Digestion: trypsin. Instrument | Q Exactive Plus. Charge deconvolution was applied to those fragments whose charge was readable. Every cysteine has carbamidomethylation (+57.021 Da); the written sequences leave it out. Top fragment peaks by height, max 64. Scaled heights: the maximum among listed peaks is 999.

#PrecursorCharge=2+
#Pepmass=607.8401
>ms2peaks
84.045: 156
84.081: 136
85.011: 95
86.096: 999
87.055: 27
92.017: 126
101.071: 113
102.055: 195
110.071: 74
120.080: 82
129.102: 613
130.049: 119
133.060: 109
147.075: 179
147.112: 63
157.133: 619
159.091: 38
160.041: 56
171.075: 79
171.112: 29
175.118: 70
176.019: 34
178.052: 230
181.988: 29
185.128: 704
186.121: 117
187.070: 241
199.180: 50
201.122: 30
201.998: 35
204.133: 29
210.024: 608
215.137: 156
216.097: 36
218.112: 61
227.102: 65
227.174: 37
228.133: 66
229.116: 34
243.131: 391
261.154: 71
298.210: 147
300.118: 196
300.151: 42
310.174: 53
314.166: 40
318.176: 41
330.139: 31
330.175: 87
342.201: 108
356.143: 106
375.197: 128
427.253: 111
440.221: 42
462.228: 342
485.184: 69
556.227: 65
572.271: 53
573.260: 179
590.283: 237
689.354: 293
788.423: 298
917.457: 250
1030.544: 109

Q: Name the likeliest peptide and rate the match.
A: ALLEVVQSGGKN (99%)

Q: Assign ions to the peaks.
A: 133.060 y1, 261.154 y2, 318.176 y3, 375.197 y4, 462.228 y5, 590.283 y6, 689.354 y7, 788.423 y8, 917.457 y9, 1030.544 y10, 185.128 b2, 298.210 b3, 427.253 b4, 572.271 y6-H2O, 573.260 y6-NH3, 157.133 a2, 186.121 internal-GK, 199.180 internal-LL-CO, 201.122 internal-EV-CO, 215.137 internal-LE-CO, 216.097 internal-QS, 227.174 internal-LL, 228.133 internal-VQ, 229.116 internal-EV, 243.131 internal-LE, 330.139 internal-QSGG, 330.175 internal-SGGK, 342.201 internal-LEV, 84.045 Imm-E-H2O, 84.081 Imm-K-NH3, 86.096 Imm-L/I, 87.055 Imm-N, 101.071 Imm-Q, 102.055 Imm-E

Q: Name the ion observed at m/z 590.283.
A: The ion y6 gives the peak at m/z 590.283; it corresponds to the last 6 residues (QSGGKN), charge 1+.

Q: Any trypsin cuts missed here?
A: The number of missed sites is 1: after K11.

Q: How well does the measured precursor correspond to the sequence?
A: That is an error of -0.8 ppm, since the calculated m/z is 607.8406.

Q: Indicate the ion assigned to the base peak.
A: The peak at m/z 86.096 belongs to Imm-L/I, i.e. the immonium ion of leucine or isoleucine.